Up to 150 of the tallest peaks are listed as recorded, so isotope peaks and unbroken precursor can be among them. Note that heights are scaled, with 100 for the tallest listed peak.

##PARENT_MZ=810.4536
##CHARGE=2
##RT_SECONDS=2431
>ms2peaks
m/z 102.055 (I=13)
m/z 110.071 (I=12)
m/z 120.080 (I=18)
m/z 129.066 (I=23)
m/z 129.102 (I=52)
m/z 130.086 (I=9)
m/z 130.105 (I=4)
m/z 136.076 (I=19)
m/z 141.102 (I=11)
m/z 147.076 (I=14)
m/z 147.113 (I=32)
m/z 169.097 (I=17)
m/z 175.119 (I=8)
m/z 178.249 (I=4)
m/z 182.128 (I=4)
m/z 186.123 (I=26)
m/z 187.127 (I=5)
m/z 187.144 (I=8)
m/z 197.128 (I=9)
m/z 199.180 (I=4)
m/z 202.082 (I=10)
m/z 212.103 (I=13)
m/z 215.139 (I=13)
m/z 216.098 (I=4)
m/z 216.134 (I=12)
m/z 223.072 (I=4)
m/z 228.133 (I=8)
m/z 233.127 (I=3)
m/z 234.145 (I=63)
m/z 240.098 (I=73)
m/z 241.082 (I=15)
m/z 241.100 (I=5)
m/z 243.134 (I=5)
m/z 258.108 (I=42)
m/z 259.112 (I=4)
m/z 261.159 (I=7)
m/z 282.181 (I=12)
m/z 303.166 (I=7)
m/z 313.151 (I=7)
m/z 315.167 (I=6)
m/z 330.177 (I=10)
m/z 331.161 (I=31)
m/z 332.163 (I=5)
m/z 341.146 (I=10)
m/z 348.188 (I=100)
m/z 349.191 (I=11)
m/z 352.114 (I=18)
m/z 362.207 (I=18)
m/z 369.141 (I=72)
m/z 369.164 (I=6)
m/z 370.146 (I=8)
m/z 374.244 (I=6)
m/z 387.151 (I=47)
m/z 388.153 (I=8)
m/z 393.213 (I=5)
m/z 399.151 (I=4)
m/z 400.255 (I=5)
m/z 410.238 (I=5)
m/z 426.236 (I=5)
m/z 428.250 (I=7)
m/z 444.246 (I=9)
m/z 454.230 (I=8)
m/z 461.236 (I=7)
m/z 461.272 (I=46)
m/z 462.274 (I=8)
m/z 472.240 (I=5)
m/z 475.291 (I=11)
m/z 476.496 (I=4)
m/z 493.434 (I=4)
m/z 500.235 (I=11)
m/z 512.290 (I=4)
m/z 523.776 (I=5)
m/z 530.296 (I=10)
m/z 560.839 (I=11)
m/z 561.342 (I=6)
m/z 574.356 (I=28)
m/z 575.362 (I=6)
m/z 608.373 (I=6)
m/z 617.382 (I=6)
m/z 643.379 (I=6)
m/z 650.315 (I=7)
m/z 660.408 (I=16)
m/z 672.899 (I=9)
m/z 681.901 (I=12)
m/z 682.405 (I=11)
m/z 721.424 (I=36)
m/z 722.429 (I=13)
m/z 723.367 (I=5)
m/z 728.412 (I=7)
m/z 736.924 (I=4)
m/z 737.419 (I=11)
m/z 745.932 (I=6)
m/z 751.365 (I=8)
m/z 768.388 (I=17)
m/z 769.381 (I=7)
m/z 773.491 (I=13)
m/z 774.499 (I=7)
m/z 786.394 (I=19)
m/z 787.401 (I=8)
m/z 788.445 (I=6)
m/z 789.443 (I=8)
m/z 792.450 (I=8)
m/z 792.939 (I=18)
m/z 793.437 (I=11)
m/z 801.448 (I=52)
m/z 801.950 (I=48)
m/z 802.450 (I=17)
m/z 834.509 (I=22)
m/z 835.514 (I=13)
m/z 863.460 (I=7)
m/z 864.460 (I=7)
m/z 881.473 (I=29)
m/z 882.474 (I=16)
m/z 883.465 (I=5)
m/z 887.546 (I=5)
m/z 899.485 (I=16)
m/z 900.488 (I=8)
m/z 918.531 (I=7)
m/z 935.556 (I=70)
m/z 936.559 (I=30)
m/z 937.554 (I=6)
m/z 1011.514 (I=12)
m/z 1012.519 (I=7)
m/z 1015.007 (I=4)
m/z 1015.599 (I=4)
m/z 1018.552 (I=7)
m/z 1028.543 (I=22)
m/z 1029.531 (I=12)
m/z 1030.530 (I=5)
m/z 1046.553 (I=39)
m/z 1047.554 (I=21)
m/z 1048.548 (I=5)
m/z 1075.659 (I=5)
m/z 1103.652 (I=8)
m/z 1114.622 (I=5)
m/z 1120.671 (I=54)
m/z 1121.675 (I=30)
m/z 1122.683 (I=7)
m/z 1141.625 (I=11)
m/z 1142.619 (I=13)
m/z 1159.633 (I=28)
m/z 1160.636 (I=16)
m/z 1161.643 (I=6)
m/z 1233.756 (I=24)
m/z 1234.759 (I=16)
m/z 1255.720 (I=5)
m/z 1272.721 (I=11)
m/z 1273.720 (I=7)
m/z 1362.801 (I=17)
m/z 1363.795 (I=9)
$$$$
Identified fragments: 102.055 a1; 120.080 imm F; 129.102 y1-H2O; 130.086 y1-NH3; 130.105 y1-H2O M+1; 147.113 y1; 187.144 int(TL-CO); 197.128 int(TL-H2O); 202.082 int(NS); 215.139 int(TL); 216.134 y2-H2O; 228.133 int(IN); 234.145 y2; 240.098 b2-H2O; 241.082 b2-NH3; 241.100 b2-H2O M+1; 243.134 int(EI); 258.108 b2; 259.112 b2 M+1; 261.159 int(LF); 315.167 int(INS); 330.177 y3-H2O; 331.161 y3-NH3; 332.163 y3-NH3 M+1; 348.188 y3; 349.191 y3 M+1; 362.207 int(TLF); 369.141 b3-H2O; 370.146 b3-H2O M+1; 374.244 int(LFL); 387.151 b3; 388.153 b3 M+1; 400.255 int(IK[Carbamidomethyl]T); 410.238 int(EIK[Carbamidomethyl]-H2O); 428.250 int(EIK[Carbamidomethyl]); 444.246 y4-NH3; 461.272 y4; 462.274 y4 M+1; 472.240 a4; 475.291 int(TLFL); 500.235 b4; 523.776 b8^2+; 560.839 y9^2+; 561.342 y9^2+ M+1; 574.356 y5; 575.362 y5 M+1; 608.373 y10-H2O^2+; 617.382 y10^2+; 672.899 y11-H2O^2+; 681.901 y11^2+; 682.405 y11^2+ M+1; 721.424 y6; 722.429 y6 M+1; 736.924 y12-H2O^2+; 737.419 y12-NH3^2+; 745.932 y12^2+; 768.388 b6-H2O; 786.394 b6; 787.401 b6 M+1; 801.448 parent-H2O^2+; 801.950 parent-H2O^2+ M+1; 802.450 parent-H2O^2+ M+2; 834.509 y7; 835.514 y7 M+1; 881.473 b7-H2O; 882.474 b7-H2O M+1; 899.485 b7; 900.488 b7 M+1; 918.531 y8-NH3; 935.556 y8; 936.559 y8 M+1; 937.554 y8 M+2; 1018.552 a8; 1028.543 b8-H2O; 1029.531 b8-NH3; 1030.530 b8-NH3 M+1; 1046.553 b8; 1047.554 b8 M+1; 1048.548 b8 M+2; 1103.652 y9-NH3; 1120.671 y9; 1121.675 y9 M+1; 1122.683 y9 M+2; 1141.625 b9-H2O; 1142.619 b9-NH3; 1159.633 b9; 1160.636 b9 M+1; 1161.643 b9 M+2; 1233.756 y10; 1234.759 y10 M+1; 1272.721 b10; 1273.720 b10 M+1; 1362.801 y11; 1363.795 y11 M+1
Proposed peptide: EQEIK[Carbamidomethyl]TLFLINSK
P(correct): 90%
Theoretical neutral mass: 1618.8930 Da; Precursor mass error: -0.2 ppm; Explained intensity: 79%; Bonds covered: 12 of 12; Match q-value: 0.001; Measured neutral mass: 1618.893 Da; Order not fixed by the main ion series: none

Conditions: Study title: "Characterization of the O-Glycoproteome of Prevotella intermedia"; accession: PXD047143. Species of origin: Prevotella intermedia ATCC 25611 = DSM 20706. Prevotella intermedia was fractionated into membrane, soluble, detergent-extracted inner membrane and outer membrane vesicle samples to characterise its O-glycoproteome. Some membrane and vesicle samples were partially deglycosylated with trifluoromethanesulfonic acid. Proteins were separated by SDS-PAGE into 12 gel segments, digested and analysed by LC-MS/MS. The digesting enzyme was trypsin. The data come from Orbitrap Fusion Lumos.